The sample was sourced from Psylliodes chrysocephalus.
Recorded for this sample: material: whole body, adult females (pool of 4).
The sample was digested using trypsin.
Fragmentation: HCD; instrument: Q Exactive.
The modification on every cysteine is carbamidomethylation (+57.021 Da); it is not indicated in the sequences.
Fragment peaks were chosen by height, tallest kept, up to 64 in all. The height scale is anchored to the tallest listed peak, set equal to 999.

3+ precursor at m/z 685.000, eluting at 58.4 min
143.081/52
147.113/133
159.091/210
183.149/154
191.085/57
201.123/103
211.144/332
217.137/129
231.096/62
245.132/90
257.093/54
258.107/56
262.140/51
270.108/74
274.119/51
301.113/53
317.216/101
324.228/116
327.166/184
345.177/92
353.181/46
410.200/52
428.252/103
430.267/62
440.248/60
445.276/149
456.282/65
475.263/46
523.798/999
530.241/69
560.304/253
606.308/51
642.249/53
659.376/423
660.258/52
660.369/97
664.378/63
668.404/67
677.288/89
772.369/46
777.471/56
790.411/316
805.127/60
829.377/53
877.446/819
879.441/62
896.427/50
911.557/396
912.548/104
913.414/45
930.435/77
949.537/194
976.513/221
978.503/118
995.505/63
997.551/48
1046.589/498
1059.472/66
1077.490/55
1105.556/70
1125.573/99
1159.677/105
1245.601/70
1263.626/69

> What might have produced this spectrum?
WSTSNTLGTEVSMVDQGLK, probability 0.99

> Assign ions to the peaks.
147.113: y1
159.091: Imm-W
274.119: b2
301.113: int. DQG
317.216: y3
428.252: y4-17
445.276: y4
560.304: y5
659.376: y6
660.258: b6-17
677.288: b6
772.369: b7-18
790.411: y7
829.377: b8-18
877.446: y8
930.435: b9-18
976.513: y9
1059.472: b10-18
1077.490: b10
1105.556: y10
1245.601: y12-18
1263.626: y12

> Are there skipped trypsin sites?
No, none.